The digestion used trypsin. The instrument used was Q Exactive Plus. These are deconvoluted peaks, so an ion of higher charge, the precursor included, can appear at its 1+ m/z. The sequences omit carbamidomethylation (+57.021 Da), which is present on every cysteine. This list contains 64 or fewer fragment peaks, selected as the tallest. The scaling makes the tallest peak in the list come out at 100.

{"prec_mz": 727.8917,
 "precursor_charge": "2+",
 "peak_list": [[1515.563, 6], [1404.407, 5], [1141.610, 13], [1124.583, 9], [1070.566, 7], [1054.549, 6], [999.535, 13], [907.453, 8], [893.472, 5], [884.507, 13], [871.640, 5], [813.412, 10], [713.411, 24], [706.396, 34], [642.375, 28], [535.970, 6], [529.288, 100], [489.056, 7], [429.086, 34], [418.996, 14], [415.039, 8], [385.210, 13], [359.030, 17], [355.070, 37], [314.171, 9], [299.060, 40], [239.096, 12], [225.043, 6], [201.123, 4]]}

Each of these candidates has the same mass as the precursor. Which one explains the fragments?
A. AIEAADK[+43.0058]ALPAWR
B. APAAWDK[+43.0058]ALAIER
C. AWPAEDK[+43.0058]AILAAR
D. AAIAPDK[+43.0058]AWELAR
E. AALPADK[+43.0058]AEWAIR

A, peptide AIEAADK[+43.0058]ALPAWR. b and y ions matched to peaks: 10 for A, 0 for B, 0 for C, 0 for D and 0 for E.

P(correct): 90%
Peak identities:
529.288 y4
642.375 y5
713.411 y6
999.535 y8
385.210 b4
1141.610 y10
884.507 y7
813.412 b8
314.171 b3
1124.583 y10-NH3
1070.566 y9